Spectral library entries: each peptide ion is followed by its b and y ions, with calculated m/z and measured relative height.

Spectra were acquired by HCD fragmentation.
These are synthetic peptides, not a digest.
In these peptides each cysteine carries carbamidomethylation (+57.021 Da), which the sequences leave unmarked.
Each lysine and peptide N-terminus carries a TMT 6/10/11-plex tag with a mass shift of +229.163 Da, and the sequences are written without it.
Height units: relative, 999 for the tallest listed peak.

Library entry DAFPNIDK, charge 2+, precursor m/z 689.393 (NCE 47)
345.197:999 <b1+>
376.276:470 <y1+>
416.234:709 <b2+>
491.303:140 <y2+>
517.298:30 <y7++>
563.303:280 <b3+>
604.387:60 <y3+>
660.355:30 <b4+>
718.430:40 <y4+>
774.398:70 <b5+>
815.482:120 <y5+>
962.551:20 <y6+>

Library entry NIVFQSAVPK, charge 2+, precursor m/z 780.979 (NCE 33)
344.213:180 <b1+>
376.276:140 <y1+>
457.297:240 <b2+>
473.328:999 <y2+>
556.366:290 <b3+>
572.397:100 <y3+>
643.434:40 <y4+>
703.434:140 <b4+>
730.466:100 <y5+>
831.493:150 <b5+>
858.525:70 <y6+>
918.525:110 <b6+>
989.562:250 <b7+>
1005.593:140 <y7+>
1088.630:380 <b8+>
1104.661:80 <y8+>

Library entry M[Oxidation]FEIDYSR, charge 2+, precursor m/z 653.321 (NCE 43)
175.119:629 <y1+>
262.151:90 <y2+>
377.206:60 <b1+>
425.214:999 <y3+>
524.274:30 <b2+>
540.241:70 <y4+>
653.317:210 <b3+>
766.401:20 <b4+>
782.368:40 <y6+>
881.428:20 <b5+>
929.436:90 <y7+>

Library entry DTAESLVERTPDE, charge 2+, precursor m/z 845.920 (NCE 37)
263.087:20 <y2+>
345.197:120 <b1+>
360.140:100 <y3+>
446.245:40 <b2+>
461.188:20 <y4+>
517.282:40 <b3+>
615.830:80 <b9++>
617.289:40 <y5+>
646.325:80 <b4+>
666.354:30 <b10++>
733.357:70 <b5+>
746.332:10 <y6+>
772.394:160 <b12++>
845.400:20 <y7+>
846.441:999 <b6+>
945.509:50 <b7+>
1045.516:40 <y9+>
1074.552:30 <b8+>
1174.559:20 <y10+>
1245.596:10 <y11+>
1346.643:20 <y12+>

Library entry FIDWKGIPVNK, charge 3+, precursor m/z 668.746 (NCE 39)
343.724:50 <y4++>
376.276:120 <y1+>
377.239:230 <b1+>
490.323:320 <b2+>
574.847:150 <b5++>
589.387:80 <y3+>
603.358:470 <b6++>
605.350:539 <b3+>
607.405:40 <y7++>
659.900:519 <b7++>
686.440:999 <y4+>
700.445:430 <y8++>
708.426:20 <b8++>
757.960:110 <y9++>
791.429:30 <b4+>
799.524:30 <y5+>
814.500:70 <y10++>
814.982:70 <b10++>
856.545:100 <y6+>
1205.708:30 <b6+>
1318.792:20 <b7+>

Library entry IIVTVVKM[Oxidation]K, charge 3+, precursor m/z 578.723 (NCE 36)
343.254:999 <b1+>
376.276:284 <y1+>
440.788:63 <y3++>
456.338:536 <b2+>
490.322:74 <y4++>
523.311:74 <y2+>
539.857:53 <y5++>
555.407:358 <b3+>
590.380:147 <y6++>
606.428:337 <b7++>
639.915:179 <y7++>
656.454:494 <b4+>
679.946:63 <b8++>
696.457:326 <y8++>
755.523:231 <b5+>
854.591:179 <b6+>
880.569:53 <y3+>
979.637:53 <y4+>
1078.706:21 <y5+>
1179.754:32 <y6+>
1278.822:11 <y7+>